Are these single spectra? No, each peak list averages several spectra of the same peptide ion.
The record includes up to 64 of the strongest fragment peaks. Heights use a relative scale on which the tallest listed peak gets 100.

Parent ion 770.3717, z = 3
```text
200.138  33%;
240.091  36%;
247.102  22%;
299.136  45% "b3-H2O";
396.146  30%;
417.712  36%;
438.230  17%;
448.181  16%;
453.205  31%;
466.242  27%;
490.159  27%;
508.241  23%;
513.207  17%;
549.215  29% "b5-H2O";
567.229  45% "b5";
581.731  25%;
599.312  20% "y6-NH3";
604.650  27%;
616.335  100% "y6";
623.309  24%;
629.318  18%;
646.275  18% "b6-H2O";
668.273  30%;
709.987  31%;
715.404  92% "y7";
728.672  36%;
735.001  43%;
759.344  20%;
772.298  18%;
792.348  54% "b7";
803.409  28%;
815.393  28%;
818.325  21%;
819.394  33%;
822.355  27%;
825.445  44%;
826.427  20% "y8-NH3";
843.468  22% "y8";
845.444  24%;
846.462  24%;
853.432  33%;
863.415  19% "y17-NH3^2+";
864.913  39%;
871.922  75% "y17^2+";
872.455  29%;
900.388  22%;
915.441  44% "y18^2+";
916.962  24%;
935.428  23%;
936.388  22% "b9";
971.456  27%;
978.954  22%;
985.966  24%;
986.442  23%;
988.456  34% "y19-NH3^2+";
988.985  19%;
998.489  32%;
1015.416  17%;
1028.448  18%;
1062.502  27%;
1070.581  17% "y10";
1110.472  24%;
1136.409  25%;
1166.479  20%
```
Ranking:
  STQYSPQGSESSNLQVGQGNLK	highly likely
Modified residues: none
Chemical formula: C95H153N29O38
Calculated monoisotopic mass: 2308.0931 Da
Cleavages seen: 8 of 21
Residues whose order the peaks leave open: S1-Y4, P6-Q7, G8-S9, E10-S12, N13-L14, G17-K22

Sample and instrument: Sample species: Zea mays. Fragmentation | CID.